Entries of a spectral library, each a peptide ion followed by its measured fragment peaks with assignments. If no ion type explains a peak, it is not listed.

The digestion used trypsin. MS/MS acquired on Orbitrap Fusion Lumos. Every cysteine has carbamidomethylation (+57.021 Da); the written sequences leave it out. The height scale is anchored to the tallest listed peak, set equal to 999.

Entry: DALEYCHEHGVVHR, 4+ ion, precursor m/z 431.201
102.055 228 immonium E
110.072 505 immonium H
136.076 452 immonium Y
158.092 340 y1-NH3
159.077 486 a2
175.119 999 y1
187.071 113 b2
312.178 108 y2
411.246 187 y3
567.335 351 y5
704.391 501 y6
833.432 285 y7
970.496 233 y8
1130.524 150 y9
Conf.: confident